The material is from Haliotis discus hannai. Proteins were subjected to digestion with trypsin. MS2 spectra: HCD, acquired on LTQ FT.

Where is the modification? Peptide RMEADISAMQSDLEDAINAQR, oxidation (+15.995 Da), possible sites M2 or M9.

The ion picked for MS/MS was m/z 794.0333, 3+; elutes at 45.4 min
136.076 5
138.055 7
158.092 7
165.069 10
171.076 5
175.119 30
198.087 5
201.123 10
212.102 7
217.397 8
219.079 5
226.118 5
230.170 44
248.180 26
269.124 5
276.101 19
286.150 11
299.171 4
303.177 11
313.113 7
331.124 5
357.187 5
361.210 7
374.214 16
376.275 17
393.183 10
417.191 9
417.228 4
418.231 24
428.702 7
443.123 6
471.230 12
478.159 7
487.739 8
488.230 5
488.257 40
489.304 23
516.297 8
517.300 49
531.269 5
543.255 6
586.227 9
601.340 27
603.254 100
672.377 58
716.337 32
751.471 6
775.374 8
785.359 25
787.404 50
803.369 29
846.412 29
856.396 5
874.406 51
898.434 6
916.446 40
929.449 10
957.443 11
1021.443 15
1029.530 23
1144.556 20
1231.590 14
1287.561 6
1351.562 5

On the basis of b5 at 603.254, b6 at 716.337 and b8 at 874.406, the site that fits is M9, not M2. The modification is on M9: RMEADISAM[Oxidation]QSDLEDAINAQR.

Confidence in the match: 99%
Peak annotations: y1-NH3 158.092, y1 175.119, IS internal 201.123, AM[Oxidation] internal 219.079, M[Oxidation]Q internal 276.101, y2-NH3 286.150, AIN internal 299.171, y2 303.177, QSD-H2O internal 313.113, QSD internal 331.124, y3-NH3 357.187, y3 374.214, b7-H2O 2+ 393.183, b3 417.191, b8-H2O 2+ 428.702, y4-NH3 471.230, M[Oxidation]QSD internal 478.159, b4 488.230, y4 488.257, b5-NH3 586.227, y5 601.340, b5 603.254, y6 672.377, b6 716.337, a7 775.374, b7-H2O 785.359, y7 787.404, b7 803.369, a8 846.412, b8-H2O 856.396, b8 874.406, y8-H2O 898.434, y8 916.446, b9-CH4SO 957.443, b9 1021.443, y9 1029.530, y10 1144.556, y11 1231.590, b12-CH4SO 1287.561, b12 1351.562